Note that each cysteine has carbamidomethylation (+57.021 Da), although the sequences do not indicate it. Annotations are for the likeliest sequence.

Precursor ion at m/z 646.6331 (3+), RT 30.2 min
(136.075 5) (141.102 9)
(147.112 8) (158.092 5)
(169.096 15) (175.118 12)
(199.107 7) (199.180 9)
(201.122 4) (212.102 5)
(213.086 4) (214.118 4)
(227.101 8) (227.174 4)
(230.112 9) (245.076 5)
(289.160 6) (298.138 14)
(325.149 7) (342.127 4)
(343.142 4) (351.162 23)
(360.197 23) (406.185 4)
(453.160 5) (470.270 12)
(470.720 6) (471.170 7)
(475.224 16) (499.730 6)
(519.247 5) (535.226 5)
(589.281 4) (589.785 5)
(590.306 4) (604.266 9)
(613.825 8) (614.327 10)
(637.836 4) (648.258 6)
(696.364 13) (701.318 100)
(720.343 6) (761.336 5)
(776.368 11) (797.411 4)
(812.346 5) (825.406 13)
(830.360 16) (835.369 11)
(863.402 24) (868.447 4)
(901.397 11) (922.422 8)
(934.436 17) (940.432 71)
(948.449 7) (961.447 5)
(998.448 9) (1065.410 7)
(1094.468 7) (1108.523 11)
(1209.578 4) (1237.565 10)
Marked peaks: 175.12 -> y1; 289.16 -> y3; 360.20 -> y4; 475.22 -> y5; 604.27 -> y6; 701.32 -> y7; 351.16 -> y7++; 830.36 -> y8; 901.40 -> y9; 998.45 -> y10; 499.73 -> y10++; 470.27 -> b4; 696.36 -> b6; 825.41 -> b7; 940.43 -> b8; 470.72 -> b8++; 519.25 -> b9++; 1108.52 -> b10; 1237.57 -> b11; 158.09 -> y1-NH3; 812.35 -> y8-H2O; 922.42 -> b8-H2O; 797.41 -> a7; 141.10 -> AP-CO internal; 169.10 -> AP internal; 199.11 -> PE-CO internal; 213.09 -> DP internal; 227.10 -> PE internal; 245.08 -> ED internal; 298.14 -> EAP internal; 342.13 -> EDP internal; 471.17 -> PEED internal
Assignment: LREAPEEDPAEPEDAGGR
Certainty: 99%
Mods: none
Molecular formula: C79H124N24O33
Error: +0.6 ppm
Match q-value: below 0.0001
Protein match: Si:ch73-173p19.1 (si:ch73-173p19.1, A0A671YFL1)
Location: 411-428
Observed mass: 1936.877 Da

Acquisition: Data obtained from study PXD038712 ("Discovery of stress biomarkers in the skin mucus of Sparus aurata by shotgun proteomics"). The sample was sourced from Sparus aurata. Recorded for this sample: material: skin mucus; treatment: hypoxia. Peptides were produced with trypsin as the protease. MS/MS acquired on Q Exactive.